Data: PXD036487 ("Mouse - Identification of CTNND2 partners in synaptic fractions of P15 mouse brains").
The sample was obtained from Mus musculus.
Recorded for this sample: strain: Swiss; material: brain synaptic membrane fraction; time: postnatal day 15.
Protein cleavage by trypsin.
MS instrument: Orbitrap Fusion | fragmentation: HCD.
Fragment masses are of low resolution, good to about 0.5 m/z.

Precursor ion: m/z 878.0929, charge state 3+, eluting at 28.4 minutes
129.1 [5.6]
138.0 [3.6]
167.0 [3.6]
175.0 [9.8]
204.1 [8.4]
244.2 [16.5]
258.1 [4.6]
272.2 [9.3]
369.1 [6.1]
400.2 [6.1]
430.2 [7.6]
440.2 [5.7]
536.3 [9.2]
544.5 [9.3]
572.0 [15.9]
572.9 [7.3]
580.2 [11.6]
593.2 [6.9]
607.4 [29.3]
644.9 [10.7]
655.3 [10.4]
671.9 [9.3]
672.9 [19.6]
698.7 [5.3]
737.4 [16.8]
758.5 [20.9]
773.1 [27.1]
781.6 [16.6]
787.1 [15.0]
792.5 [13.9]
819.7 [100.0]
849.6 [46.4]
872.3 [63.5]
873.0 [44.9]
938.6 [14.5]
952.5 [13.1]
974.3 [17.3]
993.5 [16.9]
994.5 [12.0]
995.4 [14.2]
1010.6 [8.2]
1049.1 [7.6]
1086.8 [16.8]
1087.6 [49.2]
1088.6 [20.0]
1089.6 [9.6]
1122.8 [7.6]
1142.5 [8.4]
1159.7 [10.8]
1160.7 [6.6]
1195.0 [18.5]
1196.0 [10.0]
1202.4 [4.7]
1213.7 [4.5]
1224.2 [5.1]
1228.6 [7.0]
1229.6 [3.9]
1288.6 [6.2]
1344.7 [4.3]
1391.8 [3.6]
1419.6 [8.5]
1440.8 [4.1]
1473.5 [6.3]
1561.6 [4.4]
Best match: KEEREAEAQAAMEANSEGSLTRPK [0.99]
Mods: none
Molecular formula: C106H178N34O42S
Calculated monoisotopic mass: 2631.2559 Da
Precursor mass error: +0.4 ppm
Explained intensity: 37%
Cleavages seen: 11 of 23
Taxon: Mus musculus
Order not shown by the fragments: K1-E2, E3-R4, E5-Q9, N15-E17, G18-T21, P23-K24
Annotated peaks: y1-18 at 129.1 | y2 at 244.2 | b2 at 258.1 | b4(2+) at 272.2 | b3-18 at 369.1 | y3 at 400.2 | y12(3+) at 430.2 | b9(2+) at 536.3 | b10(2+) at 572.0 | y11(2+) at 580.2 | b11(2+) at 607.4 | y12(2+) at 644.9 | b5-17 at 655.3 | b12(2+) at 672.9 | y7 at 758.5 | b14(2+) or y15-17(2+) at 773.1 | y15(2+) at 781.6 | y22(3+) at 792.5 | y10 at 1088.6 | y10 M+1 at 1089.6 | b10 at 1142.5 | y11 at 1159.7 | y11 M+1 at 1160.7 | b22(2+) at 1195.0 | b11 at 1213.7 | y12 at 1288.6 | b12 at 1344.7 | y13 at 1419.6 | b13 at 1473.5